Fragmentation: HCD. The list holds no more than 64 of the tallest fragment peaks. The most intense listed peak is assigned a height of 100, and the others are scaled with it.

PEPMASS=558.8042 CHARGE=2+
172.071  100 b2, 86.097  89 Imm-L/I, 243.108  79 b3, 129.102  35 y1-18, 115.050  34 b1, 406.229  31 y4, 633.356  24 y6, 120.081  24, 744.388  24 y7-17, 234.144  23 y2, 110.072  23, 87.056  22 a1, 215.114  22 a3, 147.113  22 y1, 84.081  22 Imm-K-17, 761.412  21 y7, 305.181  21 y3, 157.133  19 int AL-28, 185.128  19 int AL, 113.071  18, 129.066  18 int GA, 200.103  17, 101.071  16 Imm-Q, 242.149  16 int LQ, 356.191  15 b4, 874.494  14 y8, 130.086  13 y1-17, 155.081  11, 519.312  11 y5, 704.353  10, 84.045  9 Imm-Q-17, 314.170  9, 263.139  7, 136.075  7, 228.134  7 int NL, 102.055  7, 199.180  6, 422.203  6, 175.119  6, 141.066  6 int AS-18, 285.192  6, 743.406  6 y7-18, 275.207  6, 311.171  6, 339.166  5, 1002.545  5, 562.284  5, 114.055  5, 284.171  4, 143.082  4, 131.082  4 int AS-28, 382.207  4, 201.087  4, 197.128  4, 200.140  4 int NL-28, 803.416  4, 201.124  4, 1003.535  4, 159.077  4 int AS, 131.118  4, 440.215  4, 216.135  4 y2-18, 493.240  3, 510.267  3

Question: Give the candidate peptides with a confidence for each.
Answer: (carb)-AGALQNLTASK
Reliability: 0.99
Close rivals: none

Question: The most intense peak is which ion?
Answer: m/z 172.071 is b2: the first 2 residues (AG), charge 1+.

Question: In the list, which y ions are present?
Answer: y1, y2, y3, y4, y5, y6, y7 and y8.

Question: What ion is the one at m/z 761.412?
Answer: Identity of m/z 761.412: y7 - the last 7 residues (QNLTASK), charge 1+.